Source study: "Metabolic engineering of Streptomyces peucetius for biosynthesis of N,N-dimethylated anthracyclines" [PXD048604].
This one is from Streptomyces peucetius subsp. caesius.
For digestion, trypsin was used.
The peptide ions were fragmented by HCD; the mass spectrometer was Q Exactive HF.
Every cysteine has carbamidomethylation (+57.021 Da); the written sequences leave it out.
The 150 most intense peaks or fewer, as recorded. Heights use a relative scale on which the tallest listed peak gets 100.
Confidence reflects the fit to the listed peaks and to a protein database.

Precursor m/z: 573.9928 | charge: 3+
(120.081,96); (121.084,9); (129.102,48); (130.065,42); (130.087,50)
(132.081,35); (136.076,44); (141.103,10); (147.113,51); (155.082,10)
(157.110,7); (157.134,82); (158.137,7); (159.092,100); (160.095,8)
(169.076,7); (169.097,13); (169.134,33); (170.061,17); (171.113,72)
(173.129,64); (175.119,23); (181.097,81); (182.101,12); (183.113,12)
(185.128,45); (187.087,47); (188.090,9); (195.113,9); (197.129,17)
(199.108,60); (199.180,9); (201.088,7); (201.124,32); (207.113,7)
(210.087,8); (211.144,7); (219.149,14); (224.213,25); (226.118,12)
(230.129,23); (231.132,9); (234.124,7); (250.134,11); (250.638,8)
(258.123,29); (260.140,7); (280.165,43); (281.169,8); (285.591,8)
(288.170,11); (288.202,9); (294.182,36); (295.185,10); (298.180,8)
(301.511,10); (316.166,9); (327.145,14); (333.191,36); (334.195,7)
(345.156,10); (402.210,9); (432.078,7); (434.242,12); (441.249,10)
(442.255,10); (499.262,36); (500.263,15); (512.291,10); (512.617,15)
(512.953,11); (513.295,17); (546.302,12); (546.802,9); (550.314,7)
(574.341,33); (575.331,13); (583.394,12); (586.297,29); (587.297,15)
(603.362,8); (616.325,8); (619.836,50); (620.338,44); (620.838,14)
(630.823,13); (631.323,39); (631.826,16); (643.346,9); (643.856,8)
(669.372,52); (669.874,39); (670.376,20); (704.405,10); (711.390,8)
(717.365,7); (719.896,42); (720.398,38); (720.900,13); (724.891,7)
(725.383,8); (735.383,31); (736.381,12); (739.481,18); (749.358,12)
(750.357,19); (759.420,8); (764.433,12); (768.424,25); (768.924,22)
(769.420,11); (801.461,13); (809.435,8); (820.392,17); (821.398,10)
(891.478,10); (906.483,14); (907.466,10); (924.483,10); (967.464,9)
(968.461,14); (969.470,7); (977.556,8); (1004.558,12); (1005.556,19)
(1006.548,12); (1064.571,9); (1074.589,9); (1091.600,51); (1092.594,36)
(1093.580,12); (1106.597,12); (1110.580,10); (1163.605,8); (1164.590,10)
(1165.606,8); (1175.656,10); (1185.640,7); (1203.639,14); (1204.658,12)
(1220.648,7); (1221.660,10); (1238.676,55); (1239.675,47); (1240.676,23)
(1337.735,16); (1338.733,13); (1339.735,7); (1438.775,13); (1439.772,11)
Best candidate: IAPTVFSLRPGFTWK
ID confidence: more likely than not, 70%
Next best: IAPTVFSIRPGFTWK (less likely, 25%)
Measured neutral mass: 1718.957 Da
Labelled peaks (first sequence): 159.092 is Imm-W, 120.081 is Imm-F, 157.134 is a2, 1238.676 is y10, 669.372 is y11++, 147.113 is y1, 1091.600 is y9, 130.087 is y1-NH3, 619.836 is y10++, 129.102 is y1-H2O, 1239.675 is y10 isotope, 185.128 is b2, 620.338 is y10++ isotope, 719.896 is y12++, 669.874 is y11++ isotope, 720.398 is y12++ isotope, 1092.594 is y9 isotope, 333.191 is y2, 735.383 is y6, 768.424 is y13++, 1240.676 is y10 2nd isotope, 768.924 is y13++ isotope, 670.376 is y11++ 2nd isotope, 1337.735 is y11, 512.617 is y13+++, 620.838 is y10++ 2nd isotope, 1438.775 is y12, 720.900 is y12++ 2nd isotope, 1338.733 is y11 isotope, 546.302 is y9++, 1004.558 is y8, 736.381 is y6 isotope, 434.242 is y3, 769.420 is y13++ 2nd isotope, 1439.772 is y12 isotope, 512.953 is y13+++ isotope, 1221.660 is y10-NH3, 891.478 is y7, 546.802 is y9++ isotope, 316.166 is y2-NH3, 121.084 is Imm-F isotope, 1074.589 is y9-NH3, 711.390 is y12-NH3++, 759.420 is y13-H2O++, 160.095 is Imm-W isotope, 334.195 is y2 isotope, 717.365 is y6-H2O, 158.137 is a2 isotope, 1220.648 is y10-H2O, 1339.735 is y11 2nd isotope